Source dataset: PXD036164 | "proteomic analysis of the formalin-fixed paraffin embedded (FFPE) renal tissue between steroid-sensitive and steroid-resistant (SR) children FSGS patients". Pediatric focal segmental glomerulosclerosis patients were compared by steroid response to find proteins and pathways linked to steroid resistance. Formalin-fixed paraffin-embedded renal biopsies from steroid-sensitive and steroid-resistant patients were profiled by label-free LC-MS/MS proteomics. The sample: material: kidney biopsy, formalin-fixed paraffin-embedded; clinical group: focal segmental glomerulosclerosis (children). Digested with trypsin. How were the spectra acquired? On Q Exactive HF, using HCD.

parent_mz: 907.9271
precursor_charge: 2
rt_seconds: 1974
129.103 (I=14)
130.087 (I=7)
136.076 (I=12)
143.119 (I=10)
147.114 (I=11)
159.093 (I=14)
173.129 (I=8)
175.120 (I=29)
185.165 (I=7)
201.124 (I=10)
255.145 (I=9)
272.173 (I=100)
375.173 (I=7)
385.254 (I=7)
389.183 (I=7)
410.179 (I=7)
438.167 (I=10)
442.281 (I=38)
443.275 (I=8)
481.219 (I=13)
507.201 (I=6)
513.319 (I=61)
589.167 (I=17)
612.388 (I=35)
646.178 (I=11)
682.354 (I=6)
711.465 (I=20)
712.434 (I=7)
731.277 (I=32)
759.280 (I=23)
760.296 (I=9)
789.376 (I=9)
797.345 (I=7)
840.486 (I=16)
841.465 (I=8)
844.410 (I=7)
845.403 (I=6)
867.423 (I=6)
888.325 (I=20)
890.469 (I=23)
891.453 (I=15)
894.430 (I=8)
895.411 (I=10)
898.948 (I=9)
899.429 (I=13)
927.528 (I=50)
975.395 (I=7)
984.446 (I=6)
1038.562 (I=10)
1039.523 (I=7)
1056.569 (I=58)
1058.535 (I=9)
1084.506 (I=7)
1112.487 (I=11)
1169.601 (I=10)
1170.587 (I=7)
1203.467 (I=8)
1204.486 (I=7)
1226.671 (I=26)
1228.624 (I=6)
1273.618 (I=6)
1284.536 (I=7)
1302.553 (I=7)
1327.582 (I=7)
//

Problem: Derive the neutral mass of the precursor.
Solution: First m/z − 1.00728, then × 2: 1813.840 Da.

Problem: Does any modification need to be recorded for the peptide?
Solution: Yes, report trioxidation on C5.

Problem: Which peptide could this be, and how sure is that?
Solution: GQDHC(triox)GIESEVVAGIPR
How sure: fairly high, 90%
Next best: nothing close

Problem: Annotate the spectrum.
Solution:
- y2, 272.173
- y5, 513.319
- y10, 1056.569
- y9, 927.528
- y4, 442.281
- y6, 612.388
- a7, 731.277
- y1, 175.120
- y12, 1226.671
- b7, 759.280
- y7, 711.465
- b8, 888.325
- b5, 589.167
- y8, 840.486
- p-NH3++, 899.429
- b6, 646.178
- b4, 438.167
- y10-H2O, 1038.562
- y2-NH3, 255.145
- b11, 1203.467
- y3, 385.254
- y10-NH3, 1039.523
- a4, 410.179
- b12, 1302.553
- b12-H2O, 1284.536

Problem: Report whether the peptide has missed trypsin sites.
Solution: No missed sites.

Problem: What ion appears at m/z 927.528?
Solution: The ion at m/z 927.528 is y9, corresponding to the last 9 residues (SEVVAGIPR), charge 1+.